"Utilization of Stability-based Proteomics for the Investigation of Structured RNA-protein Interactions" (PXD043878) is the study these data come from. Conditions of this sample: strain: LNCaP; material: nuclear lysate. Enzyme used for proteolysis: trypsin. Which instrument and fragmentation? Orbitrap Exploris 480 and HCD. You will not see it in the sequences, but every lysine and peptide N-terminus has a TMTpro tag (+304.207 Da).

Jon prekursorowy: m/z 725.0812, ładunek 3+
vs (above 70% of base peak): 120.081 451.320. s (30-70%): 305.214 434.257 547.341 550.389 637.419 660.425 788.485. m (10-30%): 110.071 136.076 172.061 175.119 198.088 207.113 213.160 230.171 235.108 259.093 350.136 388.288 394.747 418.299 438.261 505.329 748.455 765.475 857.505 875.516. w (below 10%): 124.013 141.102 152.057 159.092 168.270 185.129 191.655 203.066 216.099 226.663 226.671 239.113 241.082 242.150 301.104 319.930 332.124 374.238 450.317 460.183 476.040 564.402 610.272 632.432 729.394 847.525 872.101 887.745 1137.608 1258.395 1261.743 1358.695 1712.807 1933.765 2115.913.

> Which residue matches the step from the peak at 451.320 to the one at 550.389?
Gap of 99.069 observed, consistent with residue mass 99.068 for valine (V).

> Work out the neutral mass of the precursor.
Mass (neutral) 2172.222 Da, computed as (m/z − 1.00728) × 3.

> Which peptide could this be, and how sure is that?
#1 ELLQSFDSALQSVK [very strong]

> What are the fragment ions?
ion	m/z
y1	451.32
y2	550.39
y3	637.42
y4	765.48
b1	434.26
b2	547.34
b3	660.43
b4	788.49
b5	875.52
b7	1137.61
y4-NH3	748.46
y4-H2O++	374.24
b5-H2O	857.51
a3	632.43
a5	847.53
internal AL	185.13
internal QS-H2O	198.09
internal DS	203.07
internal SF-CO	207.11
internal QS	216.10
internal SF	235.11
internal LQ	242.15
internal SFD-H2O	332.12
internal SFD	350.14
imm F	120.08
tag ion	305.21